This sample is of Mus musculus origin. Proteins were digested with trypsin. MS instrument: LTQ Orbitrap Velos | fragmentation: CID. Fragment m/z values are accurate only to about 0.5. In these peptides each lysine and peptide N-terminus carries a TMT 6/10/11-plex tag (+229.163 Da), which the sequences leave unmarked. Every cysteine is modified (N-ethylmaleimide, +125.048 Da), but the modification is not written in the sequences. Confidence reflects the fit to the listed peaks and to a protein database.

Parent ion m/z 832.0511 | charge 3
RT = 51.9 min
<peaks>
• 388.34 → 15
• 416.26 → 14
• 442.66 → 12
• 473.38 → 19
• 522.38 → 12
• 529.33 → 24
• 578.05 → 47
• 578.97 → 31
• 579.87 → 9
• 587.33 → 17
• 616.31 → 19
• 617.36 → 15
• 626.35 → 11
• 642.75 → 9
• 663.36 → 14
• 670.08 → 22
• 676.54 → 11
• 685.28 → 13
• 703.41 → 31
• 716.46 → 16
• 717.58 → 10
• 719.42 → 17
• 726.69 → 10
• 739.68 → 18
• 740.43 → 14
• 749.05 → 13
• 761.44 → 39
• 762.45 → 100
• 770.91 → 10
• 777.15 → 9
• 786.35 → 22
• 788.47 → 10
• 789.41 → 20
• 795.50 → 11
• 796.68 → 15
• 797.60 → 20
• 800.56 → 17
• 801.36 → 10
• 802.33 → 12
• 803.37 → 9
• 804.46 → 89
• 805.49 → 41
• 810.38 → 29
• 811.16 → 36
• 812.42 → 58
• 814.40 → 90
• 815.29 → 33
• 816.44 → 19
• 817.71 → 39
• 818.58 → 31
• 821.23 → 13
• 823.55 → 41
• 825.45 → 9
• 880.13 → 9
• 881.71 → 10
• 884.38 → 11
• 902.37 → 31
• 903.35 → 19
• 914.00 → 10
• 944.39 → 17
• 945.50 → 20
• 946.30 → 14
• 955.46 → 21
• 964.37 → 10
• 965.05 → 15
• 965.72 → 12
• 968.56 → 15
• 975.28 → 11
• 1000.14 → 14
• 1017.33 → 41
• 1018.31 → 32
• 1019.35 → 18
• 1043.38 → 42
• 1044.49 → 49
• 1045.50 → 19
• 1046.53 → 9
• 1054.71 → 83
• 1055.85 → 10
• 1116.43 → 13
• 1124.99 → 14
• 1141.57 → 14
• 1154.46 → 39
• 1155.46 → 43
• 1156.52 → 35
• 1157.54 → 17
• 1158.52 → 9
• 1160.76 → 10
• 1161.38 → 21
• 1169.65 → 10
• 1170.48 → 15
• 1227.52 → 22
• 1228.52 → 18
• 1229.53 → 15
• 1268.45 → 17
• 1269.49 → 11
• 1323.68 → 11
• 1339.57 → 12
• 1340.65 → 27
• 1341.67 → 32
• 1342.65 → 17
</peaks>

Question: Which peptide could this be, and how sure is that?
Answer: NQDECVIALHDCNGDVNR (confidence 99%)

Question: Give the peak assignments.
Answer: 388.34 = y3, 578.05 = y9++, 587.33 = b3, 884.38 = y7-H2O, 902.37 = y7, 903.35 = y7 M+1, 944.39 = b5, 1017.33 = y8, 1018.31 = y8 M+1, 1043.38 = b6, 1154.46 = y9, 1160.76 = b17++, 1227.52 = b8, 1228.52 = b8 M+1, 1340.65 = b9